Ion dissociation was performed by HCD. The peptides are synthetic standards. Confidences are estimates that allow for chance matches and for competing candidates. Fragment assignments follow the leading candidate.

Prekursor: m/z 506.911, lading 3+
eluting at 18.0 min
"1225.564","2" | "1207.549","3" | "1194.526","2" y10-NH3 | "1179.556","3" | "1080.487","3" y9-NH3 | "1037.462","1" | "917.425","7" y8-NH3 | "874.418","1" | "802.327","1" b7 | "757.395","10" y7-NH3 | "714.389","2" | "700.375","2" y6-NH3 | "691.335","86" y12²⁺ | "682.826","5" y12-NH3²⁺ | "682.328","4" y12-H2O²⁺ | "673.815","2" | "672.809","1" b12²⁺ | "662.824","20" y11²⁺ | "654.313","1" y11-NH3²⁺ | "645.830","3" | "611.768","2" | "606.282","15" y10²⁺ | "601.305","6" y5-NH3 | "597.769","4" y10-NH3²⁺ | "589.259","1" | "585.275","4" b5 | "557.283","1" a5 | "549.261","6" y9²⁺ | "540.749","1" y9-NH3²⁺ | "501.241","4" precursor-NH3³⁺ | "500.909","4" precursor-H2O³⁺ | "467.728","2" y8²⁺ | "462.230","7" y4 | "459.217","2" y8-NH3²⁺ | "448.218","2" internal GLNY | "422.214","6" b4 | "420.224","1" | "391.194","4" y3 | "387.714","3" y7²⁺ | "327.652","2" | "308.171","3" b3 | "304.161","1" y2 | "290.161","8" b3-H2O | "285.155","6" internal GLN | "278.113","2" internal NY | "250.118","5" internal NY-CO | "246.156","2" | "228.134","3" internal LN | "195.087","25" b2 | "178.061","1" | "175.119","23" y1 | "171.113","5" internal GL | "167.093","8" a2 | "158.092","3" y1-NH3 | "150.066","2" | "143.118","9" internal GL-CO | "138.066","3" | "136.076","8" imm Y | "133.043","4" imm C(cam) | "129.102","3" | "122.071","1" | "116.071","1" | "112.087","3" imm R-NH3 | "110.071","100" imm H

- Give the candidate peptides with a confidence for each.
  HGLNYC(+57.02)GVRASER 0.99